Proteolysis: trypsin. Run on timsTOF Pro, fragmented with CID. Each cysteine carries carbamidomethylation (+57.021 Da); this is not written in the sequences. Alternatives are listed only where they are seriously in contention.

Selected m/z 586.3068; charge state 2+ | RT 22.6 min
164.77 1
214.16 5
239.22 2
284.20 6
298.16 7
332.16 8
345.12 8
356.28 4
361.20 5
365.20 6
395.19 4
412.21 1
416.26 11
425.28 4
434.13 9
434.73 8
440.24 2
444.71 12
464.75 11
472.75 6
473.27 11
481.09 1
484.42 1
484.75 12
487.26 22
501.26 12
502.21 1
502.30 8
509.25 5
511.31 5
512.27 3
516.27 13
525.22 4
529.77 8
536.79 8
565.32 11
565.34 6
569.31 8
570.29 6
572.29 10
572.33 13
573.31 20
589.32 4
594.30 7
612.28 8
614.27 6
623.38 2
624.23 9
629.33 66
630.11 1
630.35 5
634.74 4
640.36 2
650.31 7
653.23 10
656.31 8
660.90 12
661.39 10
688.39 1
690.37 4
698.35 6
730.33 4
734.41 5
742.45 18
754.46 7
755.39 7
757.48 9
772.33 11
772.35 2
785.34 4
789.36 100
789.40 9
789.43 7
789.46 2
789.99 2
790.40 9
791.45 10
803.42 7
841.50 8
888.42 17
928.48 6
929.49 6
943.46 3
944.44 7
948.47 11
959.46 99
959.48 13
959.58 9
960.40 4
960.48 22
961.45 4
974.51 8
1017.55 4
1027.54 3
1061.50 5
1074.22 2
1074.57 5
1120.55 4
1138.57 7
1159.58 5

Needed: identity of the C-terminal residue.
Residue: arginine (R).

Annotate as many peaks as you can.
284.20 = b3, 395.19 = y6(2+), 444.71 = y7(2+), 529.77 = y9(2+), 572.29 = y4, 612.28 = y5-NH3, 629.33 = y5, 772.33 = y6-NH3, 789.36 = y6, 888.42 = y7, 959.46 = y8

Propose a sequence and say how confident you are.
LVAVCGPYHR - 99%

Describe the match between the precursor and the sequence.
Calculated m/z: 586.3057; error: +1.9 ppm.

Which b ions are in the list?
b3.